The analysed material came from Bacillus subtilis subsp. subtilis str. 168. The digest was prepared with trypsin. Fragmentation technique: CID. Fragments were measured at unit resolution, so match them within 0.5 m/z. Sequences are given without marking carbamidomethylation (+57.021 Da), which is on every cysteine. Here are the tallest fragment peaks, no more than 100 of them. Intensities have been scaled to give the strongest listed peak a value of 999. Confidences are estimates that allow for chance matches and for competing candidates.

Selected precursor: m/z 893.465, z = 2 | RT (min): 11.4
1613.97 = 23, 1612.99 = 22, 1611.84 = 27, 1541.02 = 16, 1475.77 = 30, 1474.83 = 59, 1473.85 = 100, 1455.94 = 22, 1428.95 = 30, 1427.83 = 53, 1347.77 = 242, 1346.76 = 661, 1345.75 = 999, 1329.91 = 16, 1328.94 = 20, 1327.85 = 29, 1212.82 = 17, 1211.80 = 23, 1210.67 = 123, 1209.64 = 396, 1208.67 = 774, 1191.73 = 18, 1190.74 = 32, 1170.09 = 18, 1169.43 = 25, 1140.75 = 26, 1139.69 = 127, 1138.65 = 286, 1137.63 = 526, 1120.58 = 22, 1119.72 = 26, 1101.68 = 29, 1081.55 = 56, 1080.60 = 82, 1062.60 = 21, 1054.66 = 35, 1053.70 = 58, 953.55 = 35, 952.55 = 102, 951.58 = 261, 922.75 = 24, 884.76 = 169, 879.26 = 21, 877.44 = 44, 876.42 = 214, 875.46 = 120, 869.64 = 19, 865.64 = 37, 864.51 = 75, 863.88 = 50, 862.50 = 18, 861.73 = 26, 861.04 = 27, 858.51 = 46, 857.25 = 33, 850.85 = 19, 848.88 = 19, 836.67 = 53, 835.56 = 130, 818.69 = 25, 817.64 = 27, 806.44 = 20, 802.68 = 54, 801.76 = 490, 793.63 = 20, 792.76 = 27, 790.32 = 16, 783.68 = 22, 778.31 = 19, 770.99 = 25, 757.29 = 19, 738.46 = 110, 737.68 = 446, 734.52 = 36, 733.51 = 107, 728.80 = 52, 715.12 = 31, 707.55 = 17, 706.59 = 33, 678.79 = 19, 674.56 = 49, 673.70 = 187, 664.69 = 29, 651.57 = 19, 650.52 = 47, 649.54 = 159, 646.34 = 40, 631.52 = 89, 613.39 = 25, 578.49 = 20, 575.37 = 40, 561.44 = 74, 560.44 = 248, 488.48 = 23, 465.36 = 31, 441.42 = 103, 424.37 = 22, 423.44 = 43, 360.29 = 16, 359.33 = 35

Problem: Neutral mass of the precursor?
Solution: M = (m/z − 1.00728) × 2 = 1784.915 Da.

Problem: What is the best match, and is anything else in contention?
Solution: ALKKHAGESMSASEIAR - confident, 99%

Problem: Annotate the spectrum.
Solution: {"359.33": "y3", "423.44": "b4-H2O", "441.42": "b4", "488.48": "y4", "560.44": "b5-H2O", "575.37": "y5", "578.49": "b5", "631.52": "b6-H2O", "646.34": "y6", "649.54": "b6", "650.52": "b6 iso1", "673.70": "y13++", "706.59": "b7", "707.55": "b7 iso1", "733.51": "y7", "734.52": "y7 iso1", "737.68": "y14++", "801.76": "y15++", "817.64": "b8-H2O", "835.56": "b8", "836.67": "b8 iso1", "864.51": "y8", "865.64": "y8 iso1", "884.76": "parent-H2O++", "922.75": "b9", "951.58": "y9", "952.55": "y9 iso1", "1053.70": "b10", "1054.66": "b10 iso1", "1062.60": "y10-H2O", "1080.60": "y10", "1081.55": "y10 iso1", "1119.72": "y11-H2O", "1137.63": "y11", "1138.65": "y11 iso1", "1190.74": "y12-H2O", "1208.67": "y12", "1209.64": "y12 iso1", "1345.75": "y13", "1346.76": "y13 iso1", "1427.83": "b14", "1428.95": "b14 iso1", "1473.85": "y14", "1474.83": "y14 iso1", "1611.84": "b16", "1612.99": "b16 iso1"}

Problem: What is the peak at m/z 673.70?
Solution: The peak at m/z 673.70 is y13++: the last 13 residues (HAGESMSASEIAR), charge 2+.

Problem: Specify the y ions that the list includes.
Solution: y3, y4, y5, y6, y7, y8, y9, y10, y11, y12, y13, y14 and y15.

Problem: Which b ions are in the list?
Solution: b4, b5, b6, b7, b8, b9, b10, b14 and b16.